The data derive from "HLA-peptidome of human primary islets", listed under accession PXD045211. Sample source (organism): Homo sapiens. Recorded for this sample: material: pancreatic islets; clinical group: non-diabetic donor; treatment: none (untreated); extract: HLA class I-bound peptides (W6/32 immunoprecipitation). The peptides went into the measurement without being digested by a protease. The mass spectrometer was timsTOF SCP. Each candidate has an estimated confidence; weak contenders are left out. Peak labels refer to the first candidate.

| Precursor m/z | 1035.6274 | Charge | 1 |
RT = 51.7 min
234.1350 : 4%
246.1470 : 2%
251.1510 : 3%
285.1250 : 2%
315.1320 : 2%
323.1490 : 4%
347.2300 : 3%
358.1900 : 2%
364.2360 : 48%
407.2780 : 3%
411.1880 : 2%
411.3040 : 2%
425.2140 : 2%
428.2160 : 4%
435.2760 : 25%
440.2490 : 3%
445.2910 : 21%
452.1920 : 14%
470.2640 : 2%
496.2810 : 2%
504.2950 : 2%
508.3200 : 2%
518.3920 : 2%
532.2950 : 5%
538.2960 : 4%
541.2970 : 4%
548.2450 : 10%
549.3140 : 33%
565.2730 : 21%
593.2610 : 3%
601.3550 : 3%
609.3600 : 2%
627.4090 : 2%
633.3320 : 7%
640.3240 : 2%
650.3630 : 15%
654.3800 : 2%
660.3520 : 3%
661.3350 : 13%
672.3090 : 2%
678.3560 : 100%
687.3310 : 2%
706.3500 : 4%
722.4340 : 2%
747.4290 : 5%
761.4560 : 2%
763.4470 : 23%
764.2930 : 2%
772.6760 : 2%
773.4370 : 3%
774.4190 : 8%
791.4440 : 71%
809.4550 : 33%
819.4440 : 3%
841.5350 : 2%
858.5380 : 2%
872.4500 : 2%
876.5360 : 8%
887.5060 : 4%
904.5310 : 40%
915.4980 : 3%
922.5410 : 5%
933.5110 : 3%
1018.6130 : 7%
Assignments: {"int LH": 251.1510, "int ANE": 315.1320, "int HAN": 323.1490, "b3": 364.2360, "a4": 407.2780, "int ANEL": 428.2160, "b4": 435.2760, "int HANE": 452.1920, "int NELL": 470.2640, "b5-NH3": 532.2950, "b5": 549.3140, "y5": 601.3550, "a6": 650.3630, "y6-H2O": 654.3800, "b6-H2O": 660.3520, "b6-NH3": 661.3350, "b6": 678.3560, "a7": 763.4470, "b7-H2O": 773.4370, "b7-NH3": 774.4190, "b7": 791.4440, "y7": 809.4550, "a8": 876.5360, "b8-NH3": 887.5060, "b8": 904.5310, "y8": 922.5410, "precursor-NH3": 1018.6130}
Sequences that fit:
1) LLHANELLL: 99%
PTMs: none | Explained intensity: 77% | Organism: Homo sapiens | Neutral mass: 1034.620 Da | Stretches of unproven order: none